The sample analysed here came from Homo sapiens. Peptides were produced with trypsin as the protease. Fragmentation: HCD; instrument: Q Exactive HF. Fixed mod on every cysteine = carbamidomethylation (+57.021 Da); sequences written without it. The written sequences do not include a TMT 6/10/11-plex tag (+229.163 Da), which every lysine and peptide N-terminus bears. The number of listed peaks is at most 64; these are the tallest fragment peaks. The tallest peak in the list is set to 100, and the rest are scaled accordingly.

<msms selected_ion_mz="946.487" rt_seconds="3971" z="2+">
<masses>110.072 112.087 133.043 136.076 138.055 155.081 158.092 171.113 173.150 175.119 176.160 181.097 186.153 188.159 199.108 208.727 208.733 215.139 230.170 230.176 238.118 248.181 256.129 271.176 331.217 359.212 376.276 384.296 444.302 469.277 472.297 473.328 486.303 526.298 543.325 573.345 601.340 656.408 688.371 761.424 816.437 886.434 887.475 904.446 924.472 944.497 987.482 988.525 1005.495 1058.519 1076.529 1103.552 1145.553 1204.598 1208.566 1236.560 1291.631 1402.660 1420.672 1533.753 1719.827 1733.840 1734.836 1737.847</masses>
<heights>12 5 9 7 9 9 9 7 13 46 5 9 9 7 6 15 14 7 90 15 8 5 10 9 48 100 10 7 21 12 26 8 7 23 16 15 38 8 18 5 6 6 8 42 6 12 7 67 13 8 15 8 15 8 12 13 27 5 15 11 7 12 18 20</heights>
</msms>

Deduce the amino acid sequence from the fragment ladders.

Precursor neutral mass is 1890.959 Da (m/z 946.487, charge state 2+).

The y series goes from the C-terminus, and its starting value is water plus a proton (19.018):
y1 175.119: +156.101 = R
y? 486.303: +311.184 = a gap that this step does not resolve
y? 543.325: +57.022 = G
y? 656.408: +113.083 = L/I
y? 816.437: +160.029 = C(+57.02)
y? 887.475: +71.038 = A
y? 988.525: +101.050 = T
y? 1103.552: +115.027 = D
y? 1204.598: +101.046 = T
y? 1291.631: +87.033 = S
y? 1420.672: +129.041 = E
y? 1533.753: +113.081 = L/I
From the last y ion to the intact peptide (MH+): 358.21 = E with the terminal +229.16

Stepping through the b ions from the N-terminus, beginning from a proton (1.007):
b1 359.212: +358.205 = E with the terminal +229.16
b2 472.297: +113.085 = L/I
b3 601.340: +129.043 = E
b4 688.371: +87.031 = S
b6 904.446: +216.075 = perhaps D + T, or E + S (order unknown)
b7 1005.495: +101.049 = T
b8 1076.529: +71.034 = A
b9 1236.560: +160.031 = C(+57.02)

Reading, N- to C-terminus: ELESTDTACLG[311.184]R (unresolved stretches are given as masses). L stands for leucine or isoleucine, which have the same mass.

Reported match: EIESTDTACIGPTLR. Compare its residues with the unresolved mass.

311.184 Da is PTL, whose residues add up to 311.185.
The whole peptide comes to 1890.956 Da, against 1890.959 measured.

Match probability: 99%
Interpreted peaks: imm. R-NH3 at 112.087; imm. C(cam) at 133.043; GP internal at 155.081; y1-NH3 at 158.092; IG internal at 171.113; y1 at 175.119; PT-H2O internal at 181.097; PT internal at 199.108; TL internal at 215.139; tag ion at 230.170; GPT-H2O internal at 238.118; GPT internal at 256.129; y2-NH3 at 271.176; a1 at 331.217; b1 at 359.212; a2 at 444.302; y4-NH3 at 469.277; b2 at 472.297; y4 at 486.303; y5-NH3 at 526.298; y5 at 543.325; a3 at 573.345; b3 at 601.340; y6 at 656.408; b4 at 688.371; y7 at 816.437; b6-H2O at 886.434; y8 at 887.475; b6 at 904.446; b7-H2O at 987.482; y9 at 988.525; b7 at 1005.495; b8-H2O at 1058.519; b8 at 1076.529; y10 at 1103.552; y11 at 1204.598; a9 at 1208.566; b9 at 1236.560; y12 at 1291.631; y13-H2O at 1402.660; y13 at 1420.672; y14 at 1533.753